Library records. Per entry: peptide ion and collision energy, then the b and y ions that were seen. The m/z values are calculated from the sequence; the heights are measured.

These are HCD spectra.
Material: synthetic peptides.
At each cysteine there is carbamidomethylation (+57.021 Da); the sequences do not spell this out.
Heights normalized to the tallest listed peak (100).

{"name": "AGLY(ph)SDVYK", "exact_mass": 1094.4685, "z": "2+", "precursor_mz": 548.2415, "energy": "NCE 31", "Mz": [129.0659,147.1128,242.1499,310.1761,409.2445,484.2122,485.1796,512.7230,524.2715,572.2116,611.3035,687.2385,786.3069,854.3332,949.3703,967.4172,1024.4387], "h": [8,22,8,31,16,70,7,52,6,2,35,8,4,100,1,17,16], "label": ["b(2)","y(1)","b(3)","y(2)","y(3)","y(7)++","b(4)","y(8)++","y(4)","b(5)","y(5)","b(6)","b(7)","y(6)","b(8)","y(7)","y(8)"]}

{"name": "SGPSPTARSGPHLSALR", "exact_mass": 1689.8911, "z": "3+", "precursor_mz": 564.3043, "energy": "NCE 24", "Mz": [145.0608,242.1135,329.1456,397.2376,446.2722,566.7783,582.8334,623.3204,633.3573,681.8837,696.4152,725.3997,773.9261], "h": [3,3,11,2,7,11,2,4,5,100,2,24,15], "label": ["b(2)","b(3)","b(4)","y(7)++","y(4)","b(12)++","y(11)++","b(13)++","y(12)++","y(13)++","y(6)","y(14)++","y(15)++"]}

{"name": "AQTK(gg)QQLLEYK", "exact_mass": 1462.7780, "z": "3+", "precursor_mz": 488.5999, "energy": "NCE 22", "Mz": [147.1128,200.1030,272.1479,276.6550,301.1506,310.1761,333.1971,336.1772,397.2263,400.2065,439.2187,456.7485,461.2556,513.2905,543.2885,552.3028,577.8118,582.3246,632.8484,665.3868,671.3471,696.8777,793.4454,799.4057,912.4897,921.5040], "h": [4,33,4,2,5,21,3,11,4,12,18,11,5,2,5,64,2,11,100,41,7,2,18,7,2,6], "label": ["y(1)","b(2)","b(4)++","y(4)++","b(3)","y(2)","y(5)++","b(5)++","y(6)++","b(6)++","y(3)","b(7)++","y(7)++","b(8)++","b(4)","y(4)","b(9)++","y(8)++","y(9)++","y(5)","b(5)","y(10)++","y(6)","b(6)","b(7)","y(7)"]}

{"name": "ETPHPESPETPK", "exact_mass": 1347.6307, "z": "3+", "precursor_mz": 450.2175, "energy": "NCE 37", "Mz": [147.1128,231.0975,244.1656,286.1579,328.1503,329.6740,345.2133,346.1559,442.7216,474.2558,511.2511,571.3086,658.3406,778.3366,787.3832,884.4360], "h": [25,3,100,31,29,1,31,7,6,13,9,49,24,1,7,69], "label": ["y(1)","b(2)","y(2)","y(5)++","b(3)","y(6)++","y(3)","b(6)++","y(8)++","y(4)","y(9)++","y(5)","y(6)","b(7)","y(7)","y(8)"]}

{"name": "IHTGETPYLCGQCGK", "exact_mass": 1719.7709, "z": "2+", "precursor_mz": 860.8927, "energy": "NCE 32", "Mz": [147.1128,204.1343,251.1503,352.1979,364.1649,538.2620,549.2449,639.3097,709.2756,736.3624,804.3507,822.3597,899.4258,1012.5098,1082.4757,1183.5234,1369.5875,1470.6351], "h": [5,7,100,19,17,8,18,7,23,3,18,13,6,6,37,13,14,30], "label": ["y(1)","y(2)","b(2)","b(3)","y(3)","b(5)","y(5)","b(6)","y(6)","b(7)","y(14)++","y(7)","b(8)","b(9)","y(9)","y(10)","y(12)","y(13)"]}

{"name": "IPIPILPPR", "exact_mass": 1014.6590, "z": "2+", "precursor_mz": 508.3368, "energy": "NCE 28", "Mz": [211.1441,324.2282,346.7263,369.2245,403.2683,421.2809,451.7947,482.3085,534.3650,595.3926,647.4490,692.4454,805.5294,902.5822], "h": [41,20,53,8,6,1,8,7,2,4,1,100,13,5], "label": ["b(2)","b(3)","y(6)++","y(3)","y(7)++","b(4)","y(8)++","y(4)","b(5)","y(5)","b(6)","y(6)","y(7)","y(8)"]}

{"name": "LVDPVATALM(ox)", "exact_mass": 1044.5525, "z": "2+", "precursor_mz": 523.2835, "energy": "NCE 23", "Mz": [166.0532,213.1598,279.1373,328.1867,350.1744,425.2395,451.2221,522.2592,524.3079,595.3450,696.3926,718.3804,767.4298,833.4073,880.5139], "h": [100,29,42,27,42,5,41,23,17,27,25,30,27,40,30], "label": ["y(1)","b(2)","y(2)","b(3)","y(3)","b(4)","y(4)","y(5)","b(5)","b(6)","b(7)","y(7)","b(8)","y(8)","b(9)"]}

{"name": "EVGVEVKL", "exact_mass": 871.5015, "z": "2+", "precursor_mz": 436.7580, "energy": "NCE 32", "Mz": [132.1019,229.1183,260.1969,286.1397,359.2653,385.2082,488.3079,644.3978], "h": [100,28,83,52,28,20,37,35], "label": ["y(1)","b(2)","y(2)","b(3)","y(3)","b(4)","y(4)","y(6)"]}

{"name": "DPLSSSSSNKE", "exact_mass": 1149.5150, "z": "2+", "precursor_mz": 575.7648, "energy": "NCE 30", "Mz": [148.0604,213.0870,276.1554,326.1711,390.1983,413.2031,469.7249,477.2303,500.2351,502.2382,518.2513,564.2624,651.2944,738.3264,825.3585,938.4425,1003.4691], "h": [7,47,14,50,5,26,4,5,7,4,26,34,27,56,100,25,8], "label": ["y(1)","b(2)","y(2)","b(3)","y(3)","b(4)","y(9)++","y(4)","b(5)","b(10)++","y(10)++","y(5)","y(6)","y(7)","y(8)","y(9)","b(10)"]}

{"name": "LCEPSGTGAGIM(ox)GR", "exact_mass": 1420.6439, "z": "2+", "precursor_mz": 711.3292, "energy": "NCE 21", "Mz": [232.1404,274.1220,379.1758,403.1646,492.2599,500.2173,510.2506,549.2814,574.7719,587.2494,620.3185,644.2708,654.7872,677.3399,745.3185,778.3876,802.3400,835.4091,873.3771,922.4411,1019.4938,1043.4827,1148.5365,1190.5181], "h": [5,45,9,77,2,2,32,13,34,5,5,3,15,20,9,6,2,9,6,5,100,4,29,2], "label": ["y(2)","b(2)","y(3)","b(3)","y(4)","b(4)","y(11)++","y(5)","y(12)++","b(5)","y(6)","b(6)","y(13)++","y(7)","b(7)","y(8)","b(8)","y(9)","b(9)","y(10)","y(11)","b(11)","y(12)","b(12)"]}